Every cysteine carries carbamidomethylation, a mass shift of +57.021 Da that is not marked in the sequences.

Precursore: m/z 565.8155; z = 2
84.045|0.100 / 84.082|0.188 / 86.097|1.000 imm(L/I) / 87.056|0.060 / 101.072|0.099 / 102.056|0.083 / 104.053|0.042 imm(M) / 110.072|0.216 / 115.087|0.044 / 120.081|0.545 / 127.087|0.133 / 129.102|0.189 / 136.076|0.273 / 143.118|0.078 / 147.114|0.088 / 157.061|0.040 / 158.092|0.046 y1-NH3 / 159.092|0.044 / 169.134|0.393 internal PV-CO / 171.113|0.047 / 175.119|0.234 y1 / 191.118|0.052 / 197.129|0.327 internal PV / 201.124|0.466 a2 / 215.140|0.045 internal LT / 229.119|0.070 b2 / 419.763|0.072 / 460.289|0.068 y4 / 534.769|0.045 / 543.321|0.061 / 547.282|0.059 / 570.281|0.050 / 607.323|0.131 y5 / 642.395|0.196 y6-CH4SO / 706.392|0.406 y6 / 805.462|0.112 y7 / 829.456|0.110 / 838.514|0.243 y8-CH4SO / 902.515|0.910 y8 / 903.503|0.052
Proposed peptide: DIPVVM(+15.99)LTAR (99%)
Calculated mass: 1129.6165 Da
Matched intensity: 63%
Bonds covered: 6 of 9
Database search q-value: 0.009
Neutral mass: 1129.616 Da
Stretches of unproven order: D1-I2, L7-A9

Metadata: In terms of species, the sample is from Enterobacter cloacae. Conditions of this sample: strain: ATCC 23355; material: cell lysate; extract: streptavidin enrichment of click-labelled proteins. The sample was digested using trypsin. Recorded on Q Exactive Plus. Fragment m/z values are singly charged equivalents where a charge could be assigned, and as recorded otherwise.